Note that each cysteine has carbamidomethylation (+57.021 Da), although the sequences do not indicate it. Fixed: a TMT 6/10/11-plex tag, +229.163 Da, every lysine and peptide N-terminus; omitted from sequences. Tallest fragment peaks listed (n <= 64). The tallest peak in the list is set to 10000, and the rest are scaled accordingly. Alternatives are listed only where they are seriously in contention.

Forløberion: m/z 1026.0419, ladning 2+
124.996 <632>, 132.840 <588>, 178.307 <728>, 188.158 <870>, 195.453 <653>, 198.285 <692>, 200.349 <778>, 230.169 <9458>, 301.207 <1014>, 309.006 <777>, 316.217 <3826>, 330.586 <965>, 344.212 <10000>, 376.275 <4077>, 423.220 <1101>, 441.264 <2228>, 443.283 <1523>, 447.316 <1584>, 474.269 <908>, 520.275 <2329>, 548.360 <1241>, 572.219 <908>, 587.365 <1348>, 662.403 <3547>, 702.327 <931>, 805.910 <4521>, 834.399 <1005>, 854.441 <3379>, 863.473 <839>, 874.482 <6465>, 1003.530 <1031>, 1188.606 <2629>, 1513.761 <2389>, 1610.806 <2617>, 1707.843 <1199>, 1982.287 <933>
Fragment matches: y1 +K 376.28, y2 +A 447.32, y3 +T 548.36, y4 +N 662.40, y6 +PD 874.48, y7 +E 1003.53, y9 +AN 1188.61, y12 +PLD 1513.76, y13 +P 1610.81, y13²⁺ 805.91, y14²⁺ +P 854.44, b1 +N 344.21, b2 +P 441.26, b6 863.47, a1 316.22, internal PPLD 423.22, internal PPPLD 520.28, cleaved tag 230.17
Sequences that fit: {"NPPPLDANEPDNTAK": "very strong"}
PTMs: only the fixed ones
Error: -2.2 ppm
Explained intensity: 79%
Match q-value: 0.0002
Protein: Lipoyl synthase, mitochondrial (Lias, Q99M04)
Protein's organism: Mus musculus

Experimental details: Species in the dataset: Homo sapiens and Mus musculus. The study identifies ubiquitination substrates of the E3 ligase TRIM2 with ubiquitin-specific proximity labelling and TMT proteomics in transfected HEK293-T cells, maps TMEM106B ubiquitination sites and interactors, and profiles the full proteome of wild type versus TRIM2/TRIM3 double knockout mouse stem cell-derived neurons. The sample: method: TMT isobaric labelling, high pH reversed-phase fractionation, nanoLC-MS/MS DDA; fraction: fraction 7. Digestion enzyme: trypsin. Acquired with HCD fragmentation.